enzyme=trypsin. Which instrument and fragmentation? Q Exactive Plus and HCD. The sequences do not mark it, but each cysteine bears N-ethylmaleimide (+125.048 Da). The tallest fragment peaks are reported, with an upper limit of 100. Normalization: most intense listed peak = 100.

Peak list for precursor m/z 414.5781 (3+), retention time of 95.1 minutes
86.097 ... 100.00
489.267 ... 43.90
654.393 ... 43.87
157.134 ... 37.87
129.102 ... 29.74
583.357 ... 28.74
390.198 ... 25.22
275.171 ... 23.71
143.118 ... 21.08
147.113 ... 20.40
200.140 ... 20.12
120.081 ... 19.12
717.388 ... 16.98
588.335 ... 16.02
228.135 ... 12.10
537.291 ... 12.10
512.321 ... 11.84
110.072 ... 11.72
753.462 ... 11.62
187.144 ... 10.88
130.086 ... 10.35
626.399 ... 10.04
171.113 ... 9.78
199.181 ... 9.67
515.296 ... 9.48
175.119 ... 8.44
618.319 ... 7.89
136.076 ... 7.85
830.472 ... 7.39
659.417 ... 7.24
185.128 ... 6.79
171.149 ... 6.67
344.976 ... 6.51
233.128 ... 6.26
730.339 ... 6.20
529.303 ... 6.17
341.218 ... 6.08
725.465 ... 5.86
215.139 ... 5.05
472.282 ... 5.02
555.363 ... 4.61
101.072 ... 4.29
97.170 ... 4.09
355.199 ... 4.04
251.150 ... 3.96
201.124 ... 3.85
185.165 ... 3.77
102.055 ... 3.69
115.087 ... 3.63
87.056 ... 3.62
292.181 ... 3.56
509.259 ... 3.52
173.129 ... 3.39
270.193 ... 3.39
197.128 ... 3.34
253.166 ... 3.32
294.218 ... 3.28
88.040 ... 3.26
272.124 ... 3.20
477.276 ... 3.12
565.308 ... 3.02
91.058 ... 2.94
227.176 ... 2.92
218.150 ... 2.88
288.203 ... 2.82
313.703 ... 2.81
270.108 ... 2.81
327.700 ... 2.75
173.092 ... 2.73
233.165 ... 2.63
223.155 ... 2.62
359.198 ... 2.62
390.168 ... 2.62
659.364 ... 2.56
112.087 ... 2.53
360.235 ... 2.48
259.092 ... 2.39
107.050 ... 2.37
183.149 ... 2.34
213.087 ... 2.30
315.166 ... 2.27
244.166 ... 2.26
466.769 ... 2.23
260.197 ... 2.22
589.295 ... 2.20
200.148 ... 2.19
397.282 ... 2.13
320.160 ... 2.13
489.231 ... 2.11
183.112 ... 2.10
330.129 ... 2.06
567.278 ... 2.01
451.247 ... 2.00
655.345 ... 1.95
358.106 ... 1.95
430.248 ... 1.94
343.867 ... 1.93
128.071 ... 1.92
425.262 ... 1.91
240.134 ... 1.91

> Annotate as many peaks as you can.
147.113 y1 +K; 218.150 y2 +A; 275.171 y3 +G; 390.198 y4 +D; 489.267 y5 +V; 588.335 y6 +V; 270.193 b2 +LR; 512.321 b4 +IE; 583.357 b5 +A; 292.181 b5 2+; 654.393 b6 +A; 327.700 b6 2+; 753.462 b7 +V; 129.102 y1-H2O; 130.086 y1-NH3; 200.140 y2-H2O; 201.124 y2-NH3; 253.166 b2-NH3; 555.363 a5; 626.399 a6; 725.465 a7; 143.118 int AV-CO; 171.113 int AV; 272.124 int EAA; 341.218 int AAVV; 86.097 Imm-L/I; 88.040 Imm-D; 102.055 Imm-E; 112.087 Imm-R-NH3

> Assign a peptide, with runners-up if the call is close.
* LRIEAAVVDGAK: 0.99

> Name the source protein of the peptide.
Serine/threonine-protein kinase N (Pkn, A1Z7T0), residues 263 to 274.

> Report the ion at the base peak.
m/z 86.097 is identified as Imm-L/I, representing the immonium ion of leucine or isoleucine.